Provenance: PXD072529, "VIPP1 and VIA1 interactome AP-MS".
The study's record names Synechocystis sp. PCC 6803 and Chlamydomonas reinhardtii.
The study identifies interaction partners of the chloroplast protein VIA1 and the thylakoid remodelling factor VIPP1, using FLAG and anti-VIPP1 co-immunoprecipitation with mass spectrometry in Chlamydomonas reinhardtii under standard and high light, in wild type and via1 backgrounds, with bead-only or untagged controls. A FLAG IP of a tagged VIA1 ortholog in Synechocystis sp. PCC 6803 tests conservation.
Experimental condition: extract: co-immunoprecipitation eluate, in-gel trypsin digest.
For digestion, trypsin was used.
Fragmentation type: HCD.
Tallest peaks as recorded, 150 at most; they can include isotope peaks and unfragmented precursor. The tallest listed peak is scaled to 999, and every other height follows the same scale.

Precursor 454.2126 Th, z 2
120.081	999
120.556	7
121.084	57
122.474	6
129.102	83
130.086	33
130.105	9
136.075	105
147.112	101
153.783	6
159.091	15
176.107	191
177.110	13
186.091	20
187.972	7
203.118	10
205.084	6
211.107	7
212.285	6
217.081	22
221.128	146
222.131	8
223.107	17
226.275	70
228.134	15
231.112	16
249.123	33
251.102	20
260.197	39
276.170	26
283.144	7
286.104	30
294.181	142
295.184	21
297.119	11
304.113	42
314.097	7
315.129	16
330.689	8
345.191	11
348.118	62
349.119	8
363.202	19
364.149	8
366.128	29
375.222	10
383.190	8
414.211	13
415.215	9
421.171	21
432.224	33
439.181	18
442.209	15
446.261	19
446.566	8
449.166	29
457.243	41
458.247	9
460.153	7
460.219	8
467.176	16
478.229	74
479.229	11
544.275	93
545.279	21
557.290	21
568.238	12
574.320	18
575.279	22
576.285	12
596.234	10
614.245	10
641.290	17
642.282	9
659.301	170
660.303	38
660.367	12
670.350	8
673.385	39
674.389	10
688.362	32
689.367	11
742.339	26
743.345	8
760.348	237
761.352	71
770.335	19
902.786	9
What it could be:
- FTDSYFK - very high, 99%
Mods: none
Theoretical neutral mass: 906.4123 Da
Error: -1.9 ppm
Share of listed intensity explained: 73%
Backbone bonds with an ion: 6 of 6
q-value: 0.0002
From protein: Uncharacterized protein (CHLRE_01g011000v5, A8HP90)
Position in protein: 148-154
Protein's organism: Chlamydomonas reinhardtii
Measured neutral mass: 906.411 Da
Order not shown by the fragments: none
Peak annotations: 147.112 y1 | 294.181 y2 | 457.243 y3 | 544.275 y4 | 659.301 y5 | 760.348 y6 | 249.123 b2 | 364.149 b3 | 614.245 b5 | 129.102 y1-H2O | 130.086 y1-NH3 | 276.170 y2-H2O | 641.290 y5-H2O | 742.339 y6-H2O | 231.112 b2-H2O | 596.234 b5-H2O | 221.128 a2 | 217.081 TD internal | 223.107 SY-CO internal | 251.102 SY internal | 286.104 TDS-H2O internal | 304.113 TDS internal | 348.118 DSY-H2O internal | 366.128 DSY internal | 467.176 TDSY internal | 120.081 immonium F | 136.075 immonium Y | 121.084 immonium F isotope | 130.105 y1-H2O isotope | 222.131 a2 isotope | 295.184 y2 isotope | 349.119 DSY-H2O internal isotope | 458.247 y3 isotope | 545.279 y4 isotope | 660.303 y5 isotope | 743.345 y6-H2O isotope | 761.352 y6 isotope